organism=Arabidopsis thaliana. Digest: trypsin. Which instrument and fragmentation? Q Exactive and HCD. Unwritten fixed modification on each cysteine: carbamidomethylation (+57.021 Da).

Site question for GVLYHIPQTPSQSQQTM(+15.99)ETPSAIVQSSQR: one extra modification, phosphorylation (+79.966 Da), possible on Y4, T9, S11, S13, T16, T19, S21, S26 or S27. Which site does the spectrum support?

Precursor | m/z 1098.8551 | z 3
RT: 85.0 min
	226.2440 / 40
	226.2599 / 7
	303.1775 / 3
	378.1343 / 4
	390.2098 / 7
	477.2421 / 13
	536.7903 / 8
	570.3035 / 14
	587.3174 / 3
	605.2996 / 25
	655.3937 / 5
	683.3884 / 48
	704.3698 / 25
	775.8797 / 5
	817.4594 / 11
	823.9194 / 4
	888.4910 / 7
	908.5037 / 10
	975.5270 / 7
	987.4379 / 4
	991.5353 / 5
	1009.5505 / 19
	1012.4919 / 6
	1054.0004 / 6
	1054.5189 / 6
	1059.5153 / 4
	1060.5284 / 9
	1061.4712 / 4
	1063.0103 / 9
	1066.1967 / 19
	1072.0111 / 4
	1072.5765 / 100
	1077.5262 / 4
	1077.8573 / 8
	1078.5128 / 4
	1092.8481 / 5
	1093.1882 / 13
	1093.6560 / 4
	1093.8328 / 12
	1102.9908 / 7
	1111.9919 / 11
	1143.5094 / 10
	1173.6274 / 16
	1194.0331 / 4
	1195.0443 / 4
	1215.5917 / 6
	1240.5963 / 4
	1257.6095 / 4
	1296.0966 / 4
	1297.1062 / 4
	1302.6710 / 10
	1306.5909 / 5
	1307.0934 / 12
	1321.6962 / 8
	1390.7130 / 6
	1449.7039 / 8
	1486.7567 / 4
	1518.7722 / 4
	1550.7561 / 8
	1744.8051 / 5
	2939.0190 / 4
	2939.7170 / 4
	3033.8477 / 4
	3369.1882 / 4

It sits on S13: GVLYHIPQTPSQS(+79.97)QQTM(+15.99)ETPSAIVQSSQR. y_17(2+) at 987.4379 and b_12 at 1321.6962: consistent with S13, not with S11. When tested against y_14(2+) at 775.8797, y_14 at 1550.7561 and b_15 at 1744.8051, the placement at S13 holds and the placement at T16 does not. b_9 at 1009.5505, y_20(2+) at 1143.5094 and b_12 at 1321.6962 can be matched with the modification on S13, but not with it on T9.

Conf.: highly likely, 95%
Assignments: y_2 (303.1775), y_3 (390.2098), y_4 (477.2421), y_5 (605.2996), y_6 (704.3698), y_7 (817.4594), y_8 (888.4910), y_9 (975.5270), y_10 (1072.5765), y_10(2+) (536.7903), y_11 (1173.6274), y_11(2+) (587.3174), y_12 (1302.6710), y_13 (1449.7039), y_14 (1550.7561), y_14(2+) (775.8797), y_17(2+) (987.4379), y_20(2+) (1143.5094), y_21(2+) (1194.0331), y_23(2+) (1306.5909), b_5 (570.3035), b_6 (683.3884), b_8 (908.5037), b_9 (1009.5505), b_12 (1321.6962), b_15 (1744.8051), b_18(2+) (1061.4712), b_19(2+) (1111.9919), b_23(2+) (1296.0966), y_14-CH4SO (1486.7567), y_23-H3PO4(2+) (1257.6095), b_9-H2O (991.5353), b_13-H3PO4 (1390.7130), b_14-H3PO4 (1518.7722), b_15-H3PO4(2+) (823.9194), b_18-H3PO4(2+) (1012.4919), b_19-H3PO4(2+) (1063.0103), b_19-H2O(2+) (1102.9908), b_21-H2O(2+) (1195.0443), a_6 (655.3937), p-H3PO4(3+) (1066.1967), p-CH4SO(3+) (1077.5262), p-H2O(3+) (1092.8481), p-NH3(3+) (1093.1882), internal TM(+15.99)E (378.1343), p-CH4SO(3+) 13C (1077.8573), y_23(2+) 13C (1307.0934)